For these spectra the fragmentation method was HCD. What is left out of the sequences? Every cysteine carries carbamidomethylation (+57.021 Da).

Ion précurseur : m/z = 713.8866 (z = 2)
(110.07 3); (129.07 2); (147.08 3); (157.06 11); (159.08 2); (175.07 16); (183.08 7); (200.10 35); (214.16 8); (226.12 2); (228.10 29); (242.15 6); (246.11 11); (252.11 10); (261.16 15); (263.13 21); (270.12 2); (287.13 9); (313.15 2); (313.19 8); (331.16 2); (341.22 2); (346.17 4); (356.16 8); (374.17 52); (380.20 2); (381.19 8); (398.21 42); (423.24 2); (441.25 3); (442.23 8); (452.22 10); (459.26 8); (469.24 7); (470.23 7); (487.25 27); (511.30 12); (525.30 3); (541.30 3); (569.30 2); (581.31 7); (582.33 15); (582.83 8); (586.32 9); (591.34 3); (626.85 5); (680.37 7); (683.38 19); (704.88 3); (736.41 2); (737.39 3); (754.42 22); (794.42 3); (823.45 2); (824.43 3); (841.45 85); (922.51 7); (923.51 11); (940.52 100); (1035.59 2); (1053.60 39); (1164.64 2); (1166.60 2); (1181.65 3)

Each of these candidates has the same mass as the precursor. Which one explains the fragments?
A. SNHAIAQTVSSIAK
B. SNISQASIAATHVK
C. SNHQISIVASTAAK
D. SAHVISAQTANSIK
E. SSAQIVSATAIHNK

E

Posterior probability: 99%
Peak annotations:
y(9)	940.52
y(8)	841.45
b(4)	374.17
y(3)	398.21
y(10)	1053.60
internal-AQ	200.10
b(3)-H2O	228.10
b(5)	487.25
y(7)	754.42
y(6)	683.38
b(2)	175.07
y(5)	582.33
y(2)	261.16
y(4)	511.30
b(2)-H2O	157.06
b(3)	246.11
internal-HN	252.11
b(6)	586.32
internal-SAQ	287.13
a(5)	459.26
b(4)-H2O	356.16
y(11)-NH3 2+	582.83
internal-AQI	313.19
internal-QI-CO	214.16
y(3)-NH3	381.19
b(5)-H2O	469.24
y(9)-H2O	922.51
b(5)-NH3	470.23
internal-QI	242.15
y(12) 2+	626.85
a(4)	346.17
a(2)	147.08
immonium H	110.07
y(8)-NH3	824.43
y(11) 2+	591.34
precursor-H2O 2+	704.88
y(7)-NH3	737.39
y(3)-H2O	380.20
y(8)-H2O	823.45
internal-SA	159.08
y(11)-NH3	1164.64
internal-TAIH	423.24
y(10)-H2O	1035.59
internal-SATA	331.16
internal-QIV	341.22
y(7)-H2O	736.41